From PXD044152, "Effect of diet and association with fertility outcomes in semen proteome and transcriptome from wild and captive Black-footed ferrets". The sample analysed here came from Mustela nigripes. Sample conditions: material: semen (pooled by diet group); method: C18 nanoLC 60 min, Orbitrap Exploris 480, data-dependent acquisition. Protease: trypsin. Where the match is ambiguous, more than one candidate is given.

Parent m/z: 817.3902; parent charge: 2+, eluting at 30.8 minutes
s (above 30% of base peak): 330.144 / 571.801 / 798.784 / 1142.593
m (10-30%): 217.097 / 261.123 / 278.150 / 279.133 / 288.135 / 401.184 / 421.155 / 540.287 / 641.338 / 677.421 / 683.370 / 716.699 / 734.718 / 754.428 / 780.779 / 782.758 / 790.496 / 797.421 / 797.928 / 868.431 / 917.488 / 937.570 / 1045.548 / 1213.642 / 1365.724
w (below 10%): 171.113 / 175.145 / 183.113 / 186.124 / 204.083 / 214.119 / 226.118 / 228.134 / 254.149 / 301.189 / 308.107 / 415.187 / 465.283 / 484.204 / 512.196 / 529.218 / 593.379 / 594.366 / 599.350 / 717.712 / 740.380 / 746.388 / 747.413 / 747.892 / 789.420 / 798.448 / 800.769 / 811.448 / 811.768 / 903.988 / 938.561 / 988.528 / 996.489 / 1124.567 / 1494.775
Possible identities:
- [+42.0106]-AFC[+57.0215]APGAYLTHQQK (prob. 0.99)
Mods: acetylation on the N-terminus and carbamidomethylation on C3 | Backbone bonds with an ion: 9 of 13 | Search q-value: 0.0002 | Neutral mass: 1632.766 Da | Order taken from the database: A1-F2, H11-K14
Peaks accounted for:
y10: 1142.593
y10 2+: 571.801
b2: 261.123
y4: 540.287
y5: 641.338
y11: 1213.642
y7: 917.488
y6: 754.428
y9: 1045.548
b3: 421.155
y10-H2O: 1124.567
int APG: 226.118
y8: 988.528